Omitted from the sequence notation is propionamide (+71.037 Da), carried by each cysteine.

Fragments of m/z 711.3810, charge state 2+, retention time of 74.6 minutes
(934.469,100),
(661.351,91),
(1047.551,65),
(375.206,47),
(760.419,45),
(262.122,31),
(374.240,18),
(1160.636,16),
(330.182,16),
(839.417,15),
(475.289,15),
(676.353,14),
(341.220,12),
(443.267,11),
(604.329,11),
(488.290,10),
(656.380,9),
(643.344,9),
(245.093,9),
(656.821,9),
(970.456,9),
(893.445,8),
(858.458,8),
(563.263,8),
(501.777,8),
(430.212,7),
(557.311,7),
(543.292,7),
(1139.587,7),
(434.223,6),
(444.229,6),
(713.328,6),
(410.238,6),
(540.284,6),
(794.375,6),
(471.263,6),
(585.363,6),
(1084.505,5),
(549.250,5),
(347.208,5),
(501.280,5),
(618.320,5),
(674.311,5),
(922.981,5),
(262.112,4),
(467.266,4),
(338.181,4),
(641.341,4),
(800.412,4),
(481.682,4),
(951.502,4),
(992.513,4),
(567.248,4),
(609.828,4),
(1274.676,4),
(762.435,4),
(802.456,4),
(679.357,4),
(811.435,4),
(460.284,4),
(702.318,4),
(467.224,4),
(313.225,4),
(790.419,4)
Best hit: FNILCVGETGIGK (prob. 50%) / FNILCVGETGLGK (prob. 50%)
Leucine and isoleucine cannot be told apart here.
Neutral mass: 1420.747 Da
Interpreted peaks (best match): b2-NH3 245.09, b2 262.12, internal NIL 341.22, a3 347.21, y4 374.24, b3 375.21, internal LCVG 444.23, b4-NH3 471.26, y5 475.29, b4 488.29, y6 604.33, y7-H2O 643.34, y7 661.35, y8 760.42, b7-H2O 800.41, y9 934.47, y10 1047.55, y11 1160.64, y12 1274.68

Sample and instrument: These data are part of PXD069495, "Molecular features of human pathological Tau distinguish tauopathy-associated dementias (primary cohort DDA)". Source organism: Homo sapiens. Conditions of this sample: material: cerebral cortex; clinical group: chronic traumatic encephalopathy; extract: sarkosyl-insoluble fraction. Cleaved with trypsin. Instrument of acquisition: timsTOF Pro.